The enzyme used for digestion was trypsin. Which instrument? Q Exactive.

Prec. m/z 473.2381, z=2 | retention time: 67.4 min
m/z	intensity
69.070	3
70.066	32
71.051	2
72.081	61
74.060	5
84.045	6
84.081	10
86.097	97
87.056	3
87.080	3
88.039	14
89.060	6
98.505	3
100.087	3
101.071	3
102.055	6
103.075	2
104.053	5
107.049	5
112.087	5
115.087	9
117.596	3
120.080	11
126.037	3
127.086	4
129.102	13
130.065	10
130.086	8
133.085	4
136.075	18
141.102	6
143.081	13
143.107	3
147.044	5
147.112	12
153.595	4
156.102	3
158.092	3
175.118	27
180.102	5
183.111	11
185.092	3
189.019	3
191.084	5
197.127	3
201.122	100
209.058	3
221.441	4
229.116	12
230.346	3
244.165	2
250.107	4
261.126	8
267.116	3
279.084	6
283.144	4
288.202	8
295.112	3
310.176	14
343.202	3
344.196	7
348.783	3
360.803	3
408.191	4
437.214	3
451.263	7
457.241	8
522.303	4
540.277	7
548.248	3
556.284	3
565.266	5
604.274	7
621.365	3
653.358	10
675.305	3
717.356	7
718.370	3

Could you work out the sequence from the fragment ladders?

The uncharged mass of the precursor at m/z 473.2381 (2+) is 944.462 Da.

The y series goes from the C-terminus, and its starting value is water plus a proton (19.018):
y1 147.112: +128.094 = K
y2 310.176: +163.064 = Y
y3 457.241: +147.065 = F
y4 604.274: +147.033 = M(+15.99)
y5 717.356: +113.082 = L/I
Remainder from the last y ion to MH+: 228.11 = a gap, perhaps D + L/I, or E + V, or M + P

These steps get as far as {228.11}LM[Oxidation]FYK, leaving the gaps open. L = Leu or Ile.

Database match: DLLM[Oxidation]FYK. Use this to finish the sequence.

Gap 228.11 -> DL (228.111)
Peptide mass: 944.468 Da (calculated).

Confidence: confident
Marked peaks:
84.081 imm(K-NH3)
86.097 imm(L/I)
88.039 a(1)
104.053 imm(M)
120.080 imm(F)
129.102 y(1)-H2O
130.086 y(1)-NH3
136.075 imm(Y)
147.112 y(1)
201.122 a(2)
229.116 b(2)
261.126 internal LM[Oxidation]
310.176 y(2)
408.191 internal LM[Oxidation]F
457.241 y(3)
540.277 y(4)-CH4SO
604.274 y(4)
653.358 y(5)-CH4SO
717.356 y(5)